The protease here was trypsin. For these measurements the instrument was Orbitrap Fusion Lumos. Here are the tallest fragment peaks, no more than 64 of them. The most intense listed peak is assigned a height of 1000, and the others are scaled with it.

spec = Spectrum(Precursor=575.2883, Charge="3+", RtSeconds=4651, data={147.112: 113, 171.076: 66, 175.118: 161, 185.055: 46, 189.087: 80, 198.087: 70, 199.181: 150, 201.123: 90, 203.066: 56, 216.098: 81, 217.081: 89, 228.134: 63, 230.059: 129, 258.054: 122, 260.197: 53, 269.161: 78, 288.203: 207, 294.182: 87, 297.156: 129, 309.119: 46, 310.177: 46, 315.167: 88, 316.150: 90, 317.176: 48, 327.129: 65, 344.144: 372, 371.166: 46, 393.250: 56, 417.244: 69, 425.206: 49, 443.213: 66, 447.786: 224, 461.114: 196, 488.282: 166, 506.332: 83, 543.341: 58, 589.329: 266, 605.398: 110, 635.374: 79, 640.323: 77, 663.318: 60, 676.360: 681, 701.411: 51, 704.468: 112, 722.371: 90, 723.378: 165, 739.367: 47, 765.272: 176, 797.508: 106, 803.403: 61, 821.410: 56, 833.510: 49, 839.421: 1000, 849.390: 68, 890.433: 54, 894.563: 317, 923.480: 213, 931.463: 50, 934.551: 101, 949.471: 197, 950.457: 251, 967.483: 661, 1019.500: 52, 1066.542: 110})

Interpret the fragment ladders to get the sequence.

For the precursor at m/z 575.2883 in charge state 3+, the neutral mass is 1722.843 Da.

For the y series, read from the C-terminus and start from water plus a proton (19.018):
y1 175.118: +156.100 = R
y2 288.203: +113.085 = L/I
y3 417.244: +129.041 = E
y4 488.282: +71.038 = A
y5 589.329: +101.047 = T
y6 676.360: +87.031 = S
y7 839.421: +163.061 = Y
y8 967.483: +128.062 = Q
y9 1066.542: +99.059 = V
From: last y ion; to: whole peptide (MH+); difference: 657.31 = a gap of unknown composition

Series: b; read from: N-terminus; start: a proton (1.007):
b 344.144: +343.137 = a gap of unknown composition
b 443.213: +99.069 = V

The complement of y 1066.542 lies 215.10 from b 443.213: a gap, perhaps N + T, or Q + S

Combined: <gap 343.137>V<gap 215.10>VQYSTAELR. These steps give only the mass of each gap. Mass does not tell L from I, so L stands for either.

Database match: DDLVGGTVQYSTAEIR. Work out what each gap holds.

- DDL: calculated 343.138, observed 343.137
- GGT: calculated 215.091, observed 215.10
The peptide's calculated mass is 1722.842 Da.

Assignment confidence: 99%
What each peak is: 171.08: internal-ST-H2O | 175.12: y1 | 189.09: internal-ST | 198.09: internal-GGT-H2O | 201.12: internal-TV | 203.07: a2 | 216.10: internal-GGT | 228.13: internal-VQ | 288.20: y2 | 315.17: internal-VGGT | 316.15: a3 | 344.14: b3 | 417.24: y3 | 425.21: b4-H2O | 443.21: b4 | 488.28: y4 | 589.33: y5 | 676.36: y6 | 739.37: b8-H2O | 821.41: y7-H2O | 839.42: y7 | 949.47: y8-H2O | 950.46: y8-NH3 | 967.48: y8 | 1066.54: y9